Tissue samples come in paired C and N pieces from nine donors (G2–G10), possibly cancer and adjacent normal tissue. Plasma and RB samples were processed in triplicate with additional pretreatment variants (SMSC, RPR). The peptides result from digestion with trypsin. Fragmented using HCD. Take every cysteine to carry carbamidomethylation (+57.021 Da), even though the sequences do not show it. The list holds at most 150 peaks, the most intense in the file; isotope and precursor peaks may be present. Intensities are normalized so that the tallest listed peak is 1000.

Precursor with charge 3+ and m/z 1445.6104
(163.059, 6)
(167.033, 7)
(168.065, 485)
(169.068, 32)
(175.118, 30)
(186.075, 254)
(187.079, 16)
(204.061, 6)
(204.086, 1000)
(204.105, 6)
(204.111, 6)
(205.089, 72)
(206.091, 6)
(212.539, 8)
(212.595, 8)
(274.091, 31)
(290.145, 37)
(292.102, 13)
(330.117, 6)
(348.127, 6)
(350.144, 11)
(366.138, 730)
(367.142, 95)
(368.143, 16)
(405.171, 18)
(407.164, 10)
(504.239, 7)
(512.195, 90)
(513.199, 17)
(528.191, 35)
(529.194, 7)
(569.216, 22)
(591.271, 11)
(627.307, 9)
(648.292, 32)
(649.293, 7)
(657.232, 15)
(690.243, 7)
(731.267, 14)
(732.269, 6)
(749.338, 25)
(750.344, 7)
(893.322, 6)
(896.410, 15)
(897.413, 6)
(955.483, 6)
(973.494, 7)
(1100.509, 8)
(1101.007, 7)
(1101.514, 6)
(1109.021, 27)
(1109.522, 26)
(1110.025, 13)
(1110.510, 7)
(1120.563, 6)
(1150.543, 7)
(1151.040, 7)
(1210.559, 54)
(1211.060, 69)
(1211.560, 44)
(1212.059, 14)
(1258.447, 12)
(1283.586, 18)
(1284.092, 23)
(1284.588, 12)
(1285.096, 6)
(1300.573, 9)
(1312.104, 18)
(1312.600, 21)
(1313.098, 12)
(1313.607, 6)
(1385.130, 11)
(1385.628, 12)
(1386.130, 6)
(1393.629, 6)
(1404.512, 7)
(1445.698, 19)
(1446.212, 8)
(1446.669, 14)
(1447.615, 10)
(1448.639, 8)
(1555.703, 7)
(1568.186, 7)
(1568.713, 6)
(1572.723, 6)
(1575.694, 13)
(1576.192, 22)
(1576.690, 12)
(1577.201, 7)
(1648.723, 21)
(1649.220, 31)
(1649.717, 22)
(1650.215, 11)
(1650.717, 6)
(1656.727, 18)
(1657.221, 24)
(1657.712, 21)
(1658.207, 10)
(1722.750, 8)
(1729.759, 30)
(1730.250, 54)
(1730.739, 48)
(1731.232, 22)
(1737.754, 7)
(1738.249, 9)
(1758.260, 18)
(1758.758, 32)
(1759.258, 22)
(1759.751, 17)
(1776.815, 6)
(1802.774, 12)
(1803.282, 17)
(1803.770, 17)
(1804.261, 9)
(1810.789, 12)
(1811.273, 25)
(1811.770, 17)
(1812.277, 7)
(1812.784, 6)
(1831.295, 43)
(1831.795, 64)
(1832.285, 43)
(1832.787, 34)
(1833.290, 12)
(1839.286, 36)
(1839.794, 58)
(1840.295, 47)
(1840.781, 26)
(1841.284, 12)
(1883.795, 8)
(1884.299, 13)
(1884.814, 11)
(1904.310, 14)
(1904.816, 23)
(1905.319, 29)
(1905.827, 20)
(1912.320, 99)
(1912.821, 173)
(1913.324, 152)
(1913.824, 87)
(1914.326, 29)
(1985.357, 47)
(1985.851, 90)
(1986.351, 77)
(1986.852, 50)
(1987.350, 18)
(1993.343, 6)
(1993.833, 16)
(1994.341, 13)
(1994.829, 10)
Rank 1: SLGSGGSVSQLFSNFTGSVDDR carrying about 2118 Da of N-glycan of unsettled composition (strong)
Observed mass: 4333.809 Da
Ions assigned: oxonium HexNAc-2H2O 168.065, oxonium HexNAc-2H2O isotope 169.068, y1 175.118, oxonium HexNAc-H2O 186.075, oxonium HexNAc-H2O isotope 187.079, oxonium HexNAc 204.086, oxonium HexNAc isotope 205.089, oxonium HexNAc 2nd isotope 206.091, y2 290.145, oxonium HexHexNAc 366.138, oxonium HexHexNAc isotope 367.142, oxonium HexHexNAc 2nd isotope 368.143, y3 405.171, oxonium HexHexNAcFuc 512.195, oxonium HexHexNAcFuc isotope 513.199, oxonium Hex2HexNAc 528.191, oxonium Hex2HexNAc isotope 529.194, y5 591.271, y6 648.292, y6 isotope 649.293, y7 749.338, y7 isotope 750.344, y8 896.410, y8 isotope 897.413, Y0^2 1109.021, Y0^2 isotope 1109.522, Y0^2 2nd isotope 1110.025, Y1^2 1210.559, Y1^2 isotope 1211.060, Y1^2 2nd isotope 1211.560, Y1^2 3rd isotope 1212.059, Y1+Fuc^2 1283.586, Y1+Fuc^2 isotope 1284.092, Y1+Fuc^2 2nd isotope 1284.588, Y1+Fuc^2 3rd isotope 1285.096, Y2^2 1312.104, Y2^2 isotope 1312.600, Y2^2 2nd isotope 1313.098, Y2^2 3rd isotope 1313.607, Y2+Fuc^2 1385.130, Y2+Fuc^2 isotope 1385.628, Y2+Fuc^2 2nd isotope 1386.130